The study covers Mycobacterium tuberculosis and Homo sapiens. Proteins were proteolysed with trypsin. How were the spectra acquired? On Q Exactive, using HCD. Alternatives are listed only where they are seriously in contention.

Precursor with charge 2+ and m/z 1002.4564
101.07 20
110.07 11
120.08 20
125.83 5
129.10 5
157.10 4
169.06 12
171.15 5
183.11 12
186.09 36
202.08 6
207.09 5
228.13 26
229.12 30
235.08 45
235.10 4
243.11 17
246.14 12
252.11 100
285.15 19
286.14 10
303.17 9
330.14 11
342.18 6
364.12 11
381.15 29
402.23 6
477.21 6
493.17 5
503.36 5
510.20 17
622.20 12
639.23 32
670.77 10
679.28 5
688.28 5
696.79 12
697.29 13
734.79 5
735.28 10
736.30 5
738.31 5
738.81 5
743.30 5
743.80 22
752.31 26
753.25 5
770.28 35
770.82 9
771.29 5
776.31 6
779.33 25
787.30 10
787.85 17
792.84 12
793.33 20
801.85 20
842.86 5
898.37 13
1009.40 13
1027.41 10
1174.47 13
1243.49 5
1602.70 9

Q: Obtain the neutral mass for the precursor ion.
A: The value is 2002.898 Da, the product of (m/z − 1.00728) and 2.

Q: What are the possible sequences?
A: NHEEEMKEFSNQVVGQV (prob. 99%)

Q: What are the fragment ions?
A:
Imm-Q 101.07
Imm-H 110.07
Imm-F 120.08
internal VG-CO 129.10
internal VG 157.10
internal GQ 186.09
internal SN 202.08
y_2-H2O 228.13
y_2-NH3 229.12
b_2-NH3 235.08
internal NQ 243.11
y_2 246.14
b_2 252.11
y_3-H2O 285.15
y_3-NH3 286.14
y_3 303.17
internal SNQ 330.14
internal NQV 342.18
b_3-NH3 364.12
b_3 381.15
y_4 402.23
internal FSNQ 477.21
b_4-NH3 493.17
b_4 510.20
b_5-NH3 622.20
b_5 639.23
b_11-H2O²⁺ 679.28
b_11²⁺ 688.28
b_12-H2O²⁺ 743.30
b_12-NH3²⁺ 743.80
b_12²⁺ 752.31
b_6-NH3 753.25
b_6 770.28
b_13-H2O²⁺ 792.84
b_13-NH3²⁺ 793.33
b_13²⁺ 801.85
b_14-NH3²⁺ 842.86
b_7 898.37
b_8-H2O 1009.40
b_8 1027.41
b_9 1174.47
b_10-H2O 1243.49
b_13 1602.70